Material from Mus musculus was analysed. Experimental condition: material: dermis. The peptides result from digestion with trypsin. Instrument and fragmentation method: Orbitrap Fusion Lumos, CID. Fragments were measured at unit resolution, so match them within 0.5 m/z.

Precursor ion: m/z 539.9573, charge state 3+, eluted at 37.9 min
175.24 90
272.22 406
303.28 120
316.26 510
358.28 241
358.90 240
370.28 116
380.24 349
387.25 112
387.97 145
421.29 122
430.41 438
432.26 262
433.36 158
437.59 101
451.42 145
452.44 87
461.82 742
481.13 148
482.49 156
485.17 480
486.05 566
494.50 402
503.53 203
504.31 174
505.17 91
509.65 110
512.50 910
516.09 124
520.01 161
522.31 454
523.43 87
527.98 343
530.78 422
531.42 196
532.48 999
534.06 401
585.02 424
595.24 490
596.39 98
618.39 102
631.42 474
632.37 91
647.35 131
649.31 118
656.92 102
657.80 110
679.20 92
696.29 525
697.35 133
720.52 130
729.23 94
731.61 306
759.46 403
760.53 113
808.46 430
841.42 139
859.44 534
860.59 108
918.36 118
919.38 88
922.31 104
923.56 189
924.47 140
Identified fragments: 175.24 [y1+] | 303.28 [y2+] | 432.26 [y3+] | 595.24 [y4+] | 696.29 [y5+] | 859.44 [y6+] | 430.41 [y6++] | 494.50 [y7++] | 532.48 [b3+] | 631.42 [b4+] | 759.46 [b5+] | 380.24 [b5++] | 461.82 [b6++] | 512.50 [b7++] | 841.42 [y6-H2O+] | 503.53 [b7-H2O++] | 585.02 [b8-H2O++] | 649.31 [b9-H2O++] | 534.06 [prec-H2O+++] | 596.39 [y4+ 13C] | 632.37 [b4+ 13C] | 697.35 [y5+ 13C] | 760.53 [b5+ 13C] | 860.59 [y6+ 13C]
Rank 1: [TMTpro]-VGAVQYTYEQR
P(correct): 99%
Other possibilities: none close
Modified residues: a TMTpro tag on the N-terminus
Theoretical neutral mass: 1616.8483 Da
Precursor error: +1.1 ppm
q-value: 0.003
Protein match: Vitrin (Vit, Q8VHI5)
Location: 506-516
Taxon: Mus musculus
Order not fixed by the main ion series: V1-A3